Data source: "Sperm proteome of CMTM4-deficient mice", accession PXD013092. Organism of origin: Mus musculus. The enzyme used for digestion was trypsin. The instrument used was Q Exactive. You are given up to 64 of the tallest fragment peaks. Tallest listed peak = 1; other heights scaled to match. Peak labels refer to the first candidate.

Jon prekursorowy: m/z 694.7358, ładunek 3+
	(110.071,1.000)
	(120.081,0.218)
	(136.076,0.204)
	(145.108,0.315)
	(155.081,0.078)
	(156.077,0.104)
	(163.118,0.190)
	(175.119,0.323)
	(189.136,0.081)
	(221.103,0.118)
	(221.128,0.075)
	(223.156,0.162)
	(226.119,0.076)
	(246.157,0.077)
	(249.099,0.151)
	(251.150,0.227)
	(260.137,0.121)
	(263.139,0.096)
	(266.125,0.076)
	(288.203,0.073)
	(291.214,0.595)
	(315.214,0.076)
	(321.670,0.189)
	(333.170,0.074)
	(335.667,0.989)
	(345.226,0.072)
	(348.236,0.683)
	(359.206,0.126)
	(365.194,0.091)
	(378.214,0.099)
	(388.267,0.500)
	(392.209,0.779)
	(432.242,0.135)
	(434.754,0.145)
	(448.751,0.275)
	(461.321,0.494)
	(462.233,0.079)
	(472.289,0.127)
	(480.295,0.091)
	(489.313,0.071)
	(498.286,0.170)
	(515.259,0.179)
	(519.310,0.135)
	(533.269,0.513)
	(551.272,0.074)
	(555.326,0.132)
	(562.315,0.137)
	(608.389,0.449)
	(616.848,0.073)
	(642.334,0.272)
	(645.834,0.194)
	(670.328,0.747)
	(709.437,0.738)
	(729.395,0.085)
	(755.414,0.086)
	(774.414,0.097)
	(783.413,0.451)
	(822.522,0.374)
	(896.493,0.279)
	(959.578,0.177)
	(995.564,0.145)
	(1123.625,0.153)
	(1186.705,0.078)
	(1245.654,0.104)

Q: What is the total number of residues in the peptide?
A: Residues: 16.

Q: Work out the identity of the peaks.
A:
m/z 291.214: y_1 +K(itraq4)
m/z 348.236: y_2 +G
m/z 461.321: y_3 +L
m/z 608.389: y_4 +F
m/z 709.437: y_5 +T
m/z 822.522: y_6 +L
m/z 959.578: y_7 +H
m/z 480.295: y_7²⁺
m/z 1186.705: y_9 +VQ
m/z 246.157: b_1 +(itraq4)-T
m/z 462.233: b_3 +ES
m/z 533.269: b_4 +A
m/z 670.328: b_5 +H
m/z 335.667: b_5²⁺
m/z 783.413: b_6 +L
m/z 392.209: b_6²⁺
m/z 896.493: b_7 +I
m/z 448.751: b_7²⁺
m/z 995.564: b_8 +V
m/z 498.286: b_8²⁺
m/z 1123.625: b_9 +Q
m/z 562.315: b_9²⁺
m/z 515.259: b_4-H2O
m/z 729.395: b_12-NH3²⁺
m/z 642.334: a_5
m/z 755.414: a_6
m/z 223.156: int(HL-CO)
m/z 251.150: int(HL)
m/z 266.125: int(QH)
m/z 365.194: int(VQH)
m/z 110.071: immonium H
m/z 120.081: immonium F
m/z 145.108: cleaved tag

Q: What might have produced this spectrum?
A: (itraq4)-TESAHLIVQHLTFLGK(itraq4)
Reliability: high, 99%

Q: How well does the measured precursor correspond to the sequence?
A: The deviation from the calculated m/z of 694.7365 is -1.0 ppm.